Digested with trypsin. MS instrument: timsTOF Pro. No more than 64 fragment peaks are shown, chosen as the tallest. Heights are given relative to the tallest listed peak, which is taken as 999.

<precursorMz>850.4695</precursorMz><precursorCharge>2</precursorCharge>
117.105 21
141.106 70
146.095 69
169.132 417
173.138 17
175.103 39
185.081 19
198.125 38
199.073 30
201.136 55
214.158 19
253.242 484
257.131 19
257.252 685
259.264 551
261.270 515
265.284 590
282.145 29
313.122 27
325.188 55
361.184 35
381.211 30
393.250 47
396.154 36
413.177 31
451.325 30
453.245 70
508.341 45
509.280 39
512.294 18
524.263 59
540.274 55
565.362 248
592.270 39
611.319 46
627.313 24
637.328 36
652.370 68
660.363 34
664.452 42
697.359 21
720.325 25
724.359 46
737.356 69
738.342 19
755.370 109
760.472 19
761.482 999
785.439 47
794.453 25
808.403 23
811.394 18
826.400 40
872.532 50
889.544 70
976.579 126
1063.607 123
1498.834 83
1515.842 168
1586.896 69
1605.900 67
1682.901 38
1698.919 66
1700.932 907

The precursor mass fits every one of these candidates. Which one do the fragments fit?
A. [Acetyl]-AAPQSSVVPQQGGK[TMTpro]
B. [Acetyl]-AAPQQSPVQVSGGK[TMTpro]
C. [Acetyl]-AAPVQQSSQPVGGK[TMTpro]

Option C: [Acetyl]-AAPVQQSSQPVGGK[TMTpro]. Matched b and y ions by option: 6 for A, 6 for B and 16 for C.

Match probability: 0.99
Peak annotations: 282.145: b3; 325.188: internal-PVQ; 381.211: b4; 451.325: y1; 453.245: internal-PVQQ; 508.341: y2; 509.280: b5; 540.274: internal-PVQQS; 565.362: y3; 627.313: internal-PVQQSS; 637.328: b6; 660.363: y10^2; 724.359: b7; 761.482: y5; 785.439: y13-17^2; 811.394: b8; 889.544: y6; 976.579: y7; 1063.607: y8; 1498.834: y12-17; 1515.842: y12; 1586.896: y13